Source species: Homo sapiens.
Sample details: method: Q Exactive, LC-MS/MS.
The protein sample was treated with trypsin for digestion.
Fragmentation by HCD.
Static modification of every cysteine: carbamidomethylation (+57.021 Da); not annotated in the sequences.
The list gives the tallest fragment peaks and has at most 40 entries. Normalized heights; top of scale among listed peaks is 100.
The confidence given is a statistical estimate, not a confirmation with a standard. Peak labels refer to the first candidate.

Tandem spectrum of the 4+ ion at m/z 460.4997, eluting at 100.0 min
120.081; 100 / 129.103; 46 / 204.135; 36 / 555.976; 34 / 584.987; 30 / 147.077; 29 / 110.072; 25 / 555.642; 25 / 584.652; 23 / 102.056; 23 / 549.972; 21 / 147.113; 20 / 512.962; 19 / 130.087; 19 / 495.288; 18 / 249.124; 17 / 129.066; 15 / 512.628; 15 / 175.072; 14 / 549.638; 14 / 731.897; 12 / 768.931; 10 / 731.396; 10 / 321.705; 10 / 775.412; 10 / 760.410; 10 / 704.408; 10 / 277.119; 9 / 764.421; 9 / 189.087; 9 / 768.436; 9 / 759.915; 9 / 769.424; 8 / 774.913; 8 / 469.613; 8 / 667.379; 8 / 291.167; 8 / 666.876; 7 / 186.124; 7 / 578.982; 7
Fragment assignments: y1-H2O at 129.103; y2 at 204.135; y14^3+ 13C at 555.976; y15^3+ 13C at 584.987; a2 at 147.077; immonium H at 110.072; y14^3+ at 555.642; y15^3+ at 584.652; immonium E at 102.056; y1 at 147.113; y13^3+ 13C at 512.962; y1-NH3 at 130.087; y13^3+ at 512.628; b2 at 175.072; y13^2+ 13C at 768.931; y13^2+ at 768.436; y12^3+ at 469.613; y2-H2O at 186.124
Assignment: SSEEAVREVHRLIEGK
Conf.: fairly high
Lower-ranked matches: none in contention
Chemical formula: C77H131N25O27
Precursor mass error: +2.8 ppm
Share of listed intensity explained: 54%
Cleavages seen: 6 of 15
Protein match: Tubulin polymerization-promoting protein (TPPP, O94811)
Position in protein: 132-147
Species: Homo sapiens
Observed mass: 1837.970 Da